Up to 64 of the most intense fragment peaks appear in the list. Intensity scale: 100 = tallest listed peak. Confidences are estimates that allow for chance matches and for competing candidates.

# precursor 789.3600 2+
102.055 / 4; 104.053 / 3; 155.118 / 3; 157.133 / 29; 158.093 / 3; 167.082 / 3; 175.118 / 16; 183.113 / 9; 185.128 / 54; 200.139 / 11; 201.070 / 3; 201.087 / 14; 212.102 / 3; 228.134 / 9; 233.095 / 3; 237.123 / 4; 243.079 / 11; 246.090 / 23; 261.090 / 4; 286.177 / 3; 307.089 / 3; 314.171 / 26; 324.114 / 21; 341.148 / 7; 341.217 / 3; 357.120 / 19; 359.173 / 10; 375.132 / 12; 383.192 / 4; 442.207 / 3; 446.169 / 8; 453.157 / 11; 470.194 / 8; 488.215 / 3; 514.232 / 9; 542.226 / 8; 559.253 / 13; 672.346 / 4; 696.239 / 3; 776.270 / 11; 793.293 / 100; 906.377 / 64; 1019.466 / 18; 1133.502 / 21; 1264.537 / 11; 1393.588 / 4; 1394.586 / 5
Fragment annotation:
- y1 +R, 175.118
- y2 +C[Methylthio], 324.114
- y3 +E, 453.157
- y5 +NE, 696.239
- y6 +P, 793.293
- y7 +L, 906.377
- y8 +I, 1019.466
- y9 +N, 1133.502
- y10 +M, 1264.537
- y11 +E, 1393.588
- b2 +IA, 185.128
- b3 +E, 314.171
- b5 +MN, 559.253
- y1-NH3, 158.093
- y2-NH3, 307.089
- y6-NH3, 776.270
- b5-NH3, 542.226
- a2, 157.133
- a3, 286.177
- int. NI-CO, 200.139
- int. AE, 201.087
- int. PN, 212.102
- int. NI, 228.134
- int. EM-CO, 233.095
- int. EM-H2O, 243.079
- int. MN, 246.090
- int. EM, 261.090
- int. NIL, 341.217
- int. EMN-H2O, 357.120
- int. MNI, 359.173
- int. EMN, 375.132
- int. AEMN, 446.169
- int. EMNI, 488.215
- imm(E), 102.055
- imm(M), 104.053
- y11 13C, 1394.586
Possible identities:
1) IAEMNILPNEEC[Methylthio]R [99%]
Modifications: methylthio (MMTS) blocking on C12 | Theoretical neutral mass: 1576.7048 Da | Matched intensity: 91% | Taxon: Trichinella pseudospiralis | Precursor neutral mass: 1576.705 Da

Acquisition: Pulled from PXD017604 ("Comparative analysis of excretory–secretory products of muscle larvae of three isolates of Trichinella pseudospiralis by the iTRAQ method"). Sample species: Trichinella pseudospiralis. The sample: material: excretory-secretory products of muscle larvae; time: muscle larva stage; isolates mixed: USA, Australia, Russia (2 channels each). For digestion, trypsin was used. Note that the instrument was Q Exactive.